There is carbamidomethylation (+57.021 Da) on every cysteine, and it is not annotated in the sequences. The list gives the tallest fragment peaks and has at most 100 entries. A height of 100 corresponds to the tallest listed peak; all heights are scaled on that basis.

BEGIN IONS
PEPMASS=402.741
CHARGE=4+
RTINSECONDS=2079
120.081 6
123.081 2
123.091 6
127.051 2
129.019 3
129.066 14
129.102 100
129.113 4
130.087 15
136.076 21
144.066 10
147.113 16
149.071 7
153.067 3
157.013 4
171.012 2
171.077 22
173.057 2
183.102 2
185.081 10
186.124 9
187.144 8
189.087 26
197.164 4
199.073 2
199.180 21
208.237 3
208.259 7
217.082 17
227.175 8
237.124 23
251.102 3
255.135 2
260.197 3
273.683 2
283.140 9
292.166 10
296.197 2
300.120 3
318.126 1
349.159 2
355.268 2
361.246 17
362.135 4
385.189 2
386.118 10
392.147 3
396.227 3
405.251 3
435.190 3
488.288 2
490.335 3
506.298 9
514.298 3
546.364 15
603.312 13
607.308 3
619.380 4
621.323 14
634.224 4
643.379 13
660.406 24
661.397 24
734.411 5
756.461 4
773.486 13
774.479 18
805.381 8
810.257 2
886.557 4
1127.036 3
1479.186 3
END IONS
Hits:
1. TDTYKLILNGKTLK (confidence 0.99)
Formula: C73H126N18O22
Share of listed intensity explained: 48%
Backbone bonds with an ion: 9 of 13
From protein: Immunoglobulin G-binding protein G (spg, P06654)
Position in protein: 226-239
Taxon: Streptococcus sp.
Order taken from the database: T1-D2, Y4-L6, G10-K11
Fragment matches: y1 (147.113) | y2 (260.197) | y3 (361.246) | y5 (546.364) | y5^2 (273.683) | y6 (660.406) | y7 (773.486) | y8 (886.557) | y8^3 (296.197) | b2 (217.082) | b3 (318.126) | y1-H2O (129.102) | y1-NH3 (130.087) | y6-NH3 (643.379) | y7-NH3 (756.461) | b2-H2O (199.073) | b3-H2O (300.120) | a2 (189.087) | internal-KLI (355.268) | internal-YKL (405.251) | internal-TYKL (506.298) | imm. Y (136.076)

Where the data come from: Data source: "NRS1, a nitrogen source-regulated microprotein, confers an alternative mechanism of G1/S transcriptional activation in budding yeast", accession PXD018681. Organism(s): Saccharomyces cerevisiae. Freezer-mill lysis, anti-MYC immunoprecipitation on protein G Sepharose, SDS-PAGE whole-lane excision, in-gel trypsin digestion; C18 nanoLC (56-min gradient) on Q Exactive HF, top-15 data-dependent HCD. Conditions of this sample: strain: S288C (BY4741); material: cells; extract: anti-MYC immunoprecipitate. The proteins had been digested by trypsin. Instrument used: Q Exactive HF.